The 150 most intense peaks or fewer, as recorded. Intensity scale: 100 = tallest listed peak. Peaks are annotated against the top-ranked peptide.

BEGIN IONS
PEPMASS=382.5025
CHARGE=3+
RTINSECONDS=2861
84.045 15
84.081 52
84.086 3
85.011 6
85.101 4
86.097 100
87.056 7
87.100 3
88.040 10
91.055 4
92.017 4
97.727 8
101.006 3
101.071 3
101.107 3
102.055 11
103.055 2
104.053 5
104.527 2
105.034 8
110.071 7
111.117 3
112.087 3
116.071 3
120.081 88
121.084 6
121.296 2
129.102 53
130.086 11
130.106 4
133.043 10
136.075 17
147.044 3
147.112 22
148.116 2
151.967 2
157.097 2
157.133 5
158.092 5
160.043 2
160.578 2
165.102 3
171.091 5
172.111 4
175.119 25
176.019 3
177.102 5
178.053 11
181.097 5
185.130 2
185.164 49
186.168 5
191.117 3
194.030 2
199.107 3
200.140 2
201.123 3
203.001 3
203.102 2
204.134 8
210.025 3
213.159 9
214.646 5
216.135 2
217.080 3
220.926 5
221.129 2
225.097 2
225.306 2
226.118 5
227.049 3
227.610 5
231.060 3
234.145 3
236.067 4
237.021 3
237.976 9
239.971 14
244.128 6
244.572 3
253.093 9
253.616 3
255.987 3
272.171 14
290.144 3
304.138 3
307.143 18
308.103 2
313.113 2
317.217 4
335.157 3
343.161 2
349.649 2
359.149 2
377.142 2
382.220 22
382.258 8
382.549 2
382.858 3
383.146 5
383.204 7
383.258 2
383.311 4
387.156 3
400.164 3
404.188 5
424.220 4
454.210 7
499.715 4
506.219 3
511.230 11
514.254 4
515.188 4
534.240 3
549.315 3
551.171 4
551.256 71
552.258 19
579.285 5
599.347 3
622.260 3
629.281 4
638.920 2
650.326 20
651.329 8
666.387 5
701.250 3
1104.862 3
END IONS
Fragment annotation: y1 at 147.112; y2 at 307.143; y3 at 454.210; y3 2+ at 227.610; y4 at 511.230; y8 2+ at 499.715; b4 at 506.219; b4 2+ at 253.616; y1-H2O at 129.102; y1-NH3 at 130.086; y5-H2O at 622.260; imm E-H2O at 84.045; imm K-NH3 at 84.081; imm D at 88.040; imm K at 101.107; imm E at 102.055; imm F at 120.081; imm C(cam) at 133.043; imm F iso1 at 121.084; y1-H2O iso1 at 130.106; y1 iso1 at 148.116
Sequence: FKDDEGFC(+57.02)K - high, 99%
Modifications: carbamidomethylation on C8
Theoretical neutral mass: 1144.4859 Da
Mass error: -0.2 ppm
Matched intensity: 32%
Cleavages seen: 6 of 8
Order not shown by the fragments: K2-D4

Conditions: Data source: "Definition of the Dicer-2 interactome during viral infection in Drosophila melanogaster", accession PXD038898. The biological source of the sample is Drosophila melanogaster. Proteins were digested with trypsin. Data were collected on Q Exactive.